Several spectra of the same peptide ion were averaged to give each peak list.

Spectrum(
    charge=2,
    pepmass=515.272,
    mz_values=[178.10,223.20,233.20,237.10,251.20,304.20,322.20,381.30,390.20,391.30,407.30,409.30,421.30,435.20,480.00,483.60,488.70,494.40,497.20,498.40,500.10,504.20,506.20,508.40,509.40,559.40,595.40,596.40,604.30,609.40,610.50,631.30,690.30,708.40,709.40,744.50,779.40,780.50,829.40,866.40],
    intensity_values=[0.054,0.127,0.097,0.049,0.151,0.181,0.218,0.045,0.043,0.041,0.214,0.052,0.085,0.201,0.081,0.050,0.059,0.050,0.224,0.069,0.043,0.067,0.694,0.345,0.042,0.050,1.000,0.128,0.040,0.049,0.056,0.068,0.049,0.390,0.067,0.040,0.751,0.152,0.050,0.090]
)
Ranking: {"YSALSSVFR": "99%"}
PTMs: none
Calculated monoisotopic mass: 1028.5291 Da
Matched intensity: 83%
From protein: Uncharacterized protein C1952.02 (SPAC1952.02, Q9UUK4)
Order not shown by the fragments: V7-R9
Peak annotations:
y3	421.30
y4	508.40
y5	595.40
y6	708.40
y7	779.40
y7++	390.20
y8	866.40
b2	251.20
b4	435.20
b6	609.40
y7-H2O++	381.30
b2-H2O	233.20
b5-H2O	504.20
a2	223.20
a4	407.30
a5	494.40
b3-H2O or y2-H2O	304.20
b3 or y2	322.20
precursor-H2O++	506.20
y4 isotope	509.40
y5 isotope	596.40
y6 isotope	709.40
y7 isotope	780.50

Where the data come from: The biological source of the sample is Schizosaccharomyces pombe. The technique used to fragment the peptides was CID. Fragment tolerance: 0.5 m/z.